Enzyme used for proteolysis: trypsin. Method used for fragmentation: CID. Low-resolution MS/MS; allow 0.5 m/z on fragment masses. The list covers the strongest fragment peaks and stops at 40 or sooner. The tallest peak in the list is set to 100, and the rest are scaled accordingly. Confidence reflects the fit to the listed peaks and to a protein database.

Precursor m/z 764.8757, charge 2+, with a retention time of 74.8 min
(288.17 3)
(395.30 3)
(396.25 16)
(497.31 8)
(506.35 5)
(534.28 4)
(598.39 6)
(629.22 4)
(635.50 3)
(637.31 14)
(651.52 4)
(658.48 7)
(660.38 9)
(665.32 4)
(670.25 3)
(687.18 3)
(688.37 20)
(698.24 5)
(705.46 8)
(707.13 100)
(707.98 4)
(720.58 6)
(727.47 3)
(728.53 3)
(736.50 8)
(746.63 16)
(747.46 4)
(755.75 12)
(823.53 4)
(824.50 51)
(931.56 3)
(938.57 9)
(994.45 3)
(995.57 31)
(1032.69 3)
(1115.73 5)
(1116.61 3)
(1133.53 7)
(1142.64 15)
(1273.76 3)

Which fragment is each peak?
396.25 = y4 | 497.31 = y5 | 598.39 = y6 | 727.47 = y7 | 824.50 = y8 | 938.57 = y9 | 995.57 = y10 | 1142.64 = y11 | 1273.76 = y12 | 637.31 = y12^2 | 534.28 = b5 | 705.46 = b7 | 931.56 = b9 | 1032.69 = b10 | 1133.53 = b11 | 688.37 = b7-17 | 1115.73 = b11-18 | 506.35 = a5 | 755.75 = p-18^2

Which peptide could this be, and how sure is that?
VGVMFGNPETTPGGR(+10.01) - very high, 99%

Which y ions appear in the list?
y4, y5, y6, y7, y8, y9, y10, y11 and y12.

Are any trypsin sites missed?
No missed cleavages.

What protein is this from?
Protein RecA (recA, A6QGI4), residues 198 to 212.

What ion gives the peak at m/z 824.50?
m/z: 824.50 | Ion: y8 | Description: the last 8 residues (PETTPGGR), charge 1+